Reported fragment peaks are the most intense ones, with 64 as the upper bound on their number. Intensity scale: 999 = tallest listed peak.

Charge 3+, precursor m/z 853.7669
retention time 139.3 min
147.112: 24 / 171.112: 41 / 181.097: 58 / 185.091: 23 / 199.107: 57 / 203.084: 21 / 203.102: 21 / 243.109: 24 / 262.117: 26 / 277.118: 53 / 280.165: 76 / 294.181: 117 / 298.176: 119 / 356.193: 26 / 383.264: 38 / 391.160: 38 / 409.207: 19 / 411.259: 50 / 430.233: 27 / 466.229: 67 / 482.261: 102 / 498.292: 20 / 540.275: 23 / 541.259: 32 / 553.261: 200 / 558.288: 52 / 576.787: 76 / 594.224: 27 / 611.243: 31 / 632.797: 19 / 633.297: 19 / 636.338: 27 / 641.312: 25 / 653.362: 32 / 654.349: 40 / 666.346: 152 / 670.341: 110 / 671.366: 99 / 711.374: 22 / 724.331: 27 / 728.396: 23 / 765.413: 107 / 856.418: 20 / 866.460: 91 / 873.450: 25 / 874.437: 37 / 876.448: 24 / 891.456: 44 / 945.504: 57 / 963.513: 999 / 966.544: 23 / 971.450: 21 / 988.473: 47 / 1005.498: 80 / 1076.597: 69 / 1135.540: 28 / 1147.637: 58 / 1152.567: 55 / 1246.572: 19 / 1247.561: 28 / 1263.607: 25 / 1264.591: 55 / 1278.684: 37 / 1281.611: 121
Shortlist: {"TTLNQLGYNFEMAIPTVISGDFK": "confident"}
Formula: C116H179N27O36S
Theoretical neutral mass: 2558.2727 Da
Matched intensity: 85%
Cleavages seen: 20 of 22
Interpreted peaks: y1 at 147.112 | internal-LG at 171.112 | internal-PT-H2O at 181.097 | b2-H2O at 185.091 | internal-PT at 199.107 | internal-MA at 203.084 | b2 at 203.102 | internal-NQ at 243.109 | internal-NF at 262.117 | internal-FE at 277.118 | y2 at 294.181 | b3-H2O at 298.176 | internal-LNQ at 356.193 | internal-NFE at 391.160 | y3 at 409.207 | internal-IPTV at 411.259 | b4 at 430.233 | y4 at 466.229 | y9++ at 482.261 | internal-PTVIS at 498.292 | b5-H2O at 540.275 | b5-NH3 at 541.259 | y5 at 553.261 | b5 at 558.288 | b6-H2O at 653.362 | b6-NH3 at 654.349 | y6 at 666.346 | b6 at 671.366 | b7 at 728.396 | y7 at 765.413 | y8 at 866.460 | b8-H2O at 873.450 | b8-NH3 at 874.437 | b8 at 891.456 | y9-H2O at 945.504 | y9 at 963.513 | b9-NH3 at 988.473 | b9 at 1005.498 | y10 at 1076.597 | b10-NH3 at 1135.540 | y11 at 1147.637 | b10 at 1152.567 | b11-H2O at 1263.607 | b11-NH3 at 1264.591 | y12 at 1278.684 | b11 at 1281.611

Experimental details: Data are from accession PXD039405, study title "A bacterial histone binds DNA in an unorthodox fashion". The study tests whether the histone-fold protein Bd0055 is an abundant chromatin component in the predatory bacterium Bdellovibrio bacteriovorus. Label-free proteomics was done on whole cell extracts of attack-phase cells and on sucrose-gradient fractions (soluble top fraction versus nucleoid fraction) to measure protein abundance and nucleoid enrichment. This deposit holds whole cell extract runs and top-fraction runs, each in duplicate. Recorded for this sample: organism: Bdellovibrio bacteriovorus; material: cells; extract: whole cell extract; method: Q Exactive, HCD, 120 min gradient. Protease used: trypsin. The peptide ions were fragmented by HCD.